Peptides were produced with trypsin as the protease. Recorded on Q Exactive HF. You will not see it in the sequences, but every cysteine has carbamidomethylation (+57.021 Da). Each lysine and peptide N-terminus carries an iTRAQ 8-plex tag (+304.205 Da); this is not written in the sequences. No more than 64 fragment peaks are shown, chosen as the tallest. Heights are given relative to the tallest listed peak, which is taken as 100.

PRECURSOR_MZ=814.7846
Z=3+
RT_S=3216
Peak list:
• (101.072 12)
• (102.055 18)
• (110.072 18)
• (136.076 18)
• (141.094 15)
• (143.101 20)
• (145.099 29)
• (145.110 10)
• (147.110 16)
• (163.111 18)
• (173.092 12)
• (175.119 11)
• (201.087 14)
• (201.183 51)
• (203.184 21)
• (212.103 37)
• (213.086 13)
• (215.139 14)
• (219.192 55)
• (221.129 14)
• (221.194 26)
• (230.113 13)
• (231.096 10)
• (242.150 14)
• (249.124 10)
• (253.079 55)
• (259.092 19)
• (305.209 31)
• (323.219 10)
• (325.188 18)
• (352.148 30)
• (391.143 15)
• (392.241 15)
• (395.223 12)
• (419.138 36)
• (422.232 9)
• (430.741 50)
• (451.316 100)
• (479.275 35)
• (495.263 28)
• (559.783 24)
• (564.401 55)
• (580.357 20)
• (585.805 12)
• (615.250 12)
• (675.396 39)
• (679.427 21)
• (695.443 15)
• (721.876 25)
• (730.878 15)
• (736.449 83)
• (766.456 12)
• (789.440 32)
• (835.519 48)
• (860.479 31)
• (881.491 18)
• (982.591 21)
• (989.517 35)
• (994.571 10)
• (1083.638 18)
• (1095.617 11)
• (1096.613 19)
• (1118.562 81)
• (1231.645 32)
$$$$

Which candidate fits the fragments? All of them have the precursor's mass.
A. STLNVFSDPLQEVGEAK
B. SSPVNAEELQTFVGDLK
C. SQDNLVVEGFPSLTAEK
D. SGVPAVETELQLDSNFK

SSPVNAEELQTFVGDLK, labeled B.

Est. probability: 0.99
Matched peaks: y1 +K = 451.316, y2 +L = 564.401, y3 +D = 679.427, y4 +G = 736.449, y5 +V = 835.519, y6 +F = 982.591, y7 +T = 1083.638, b1 +S = 392.241, b2 +S = 479.275, b4 +PV = 675.396, b5 +N = 789.440, b6 +A = 860.479, b7 +E = 989.517, b8 +E = 1118.562, b9 +L = 1231.645, immonium Q = 101.072, immonium E = 102.055, intact tag = 305.209